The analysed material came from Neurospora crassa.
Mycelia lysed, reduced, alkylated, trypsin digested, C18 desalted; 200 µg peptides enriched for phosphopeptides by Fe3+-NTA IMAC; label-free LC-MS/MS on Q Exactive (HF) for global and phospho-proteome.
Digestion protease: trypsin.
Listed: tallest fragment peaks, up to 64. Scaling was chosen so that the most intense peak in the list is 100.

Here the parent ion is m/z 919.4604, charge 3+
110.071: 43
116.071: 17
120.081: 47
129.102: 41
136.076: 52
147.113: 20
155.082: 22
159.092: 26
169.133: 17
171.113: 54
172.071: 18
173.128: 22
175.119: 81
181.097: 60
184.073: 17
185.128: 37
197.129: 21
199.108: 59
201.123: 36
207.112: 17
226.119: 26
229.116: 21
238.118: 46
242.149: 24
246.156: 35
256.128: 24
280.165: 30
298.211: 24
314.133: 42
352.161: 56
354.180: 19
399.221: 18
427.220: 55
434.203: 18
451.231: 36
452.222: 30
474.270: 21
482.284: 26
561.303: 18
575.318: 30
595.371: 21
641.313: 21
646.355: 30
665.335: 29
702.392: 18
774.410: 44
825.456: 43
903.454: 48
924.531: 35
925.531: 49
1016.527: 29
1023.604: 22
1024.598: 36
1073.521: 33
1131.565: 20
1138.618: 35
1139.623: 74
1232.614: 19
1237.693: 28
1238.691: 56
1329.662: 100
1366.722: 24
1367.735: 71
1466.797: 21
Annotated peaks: y1 175.119 | y4 474.270 | y5 575.318 | y6 646.355 | y7 774.410 | y8 903.454 | y9 1016.527 | y10 1131.565 | y11 1232.614 | y12 1329.662 | y12++ 665.335 | b11 1073.521 | internal-PGA 226.119 | internal-PGT-H2O 238.118 | internal-PGT 256.128 | internal-PTD 314.133 | internal-TVPT 399.221 | internal-PTDL 427.220 | internal-PGAAPG 451.231 | Imm-F 120.081
Match: TKDDLFGPGAAPGTVPTDLEQATGLER
Estimated confidence: 90%
Next best: none close
Molecular formula: C119H190N32O43; Calculated mass: 2755.3665 Da; Explained intensity: 35%; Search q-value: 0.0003; Species: Neurospora crassa; Precursor neutral mass: 2755.359 Da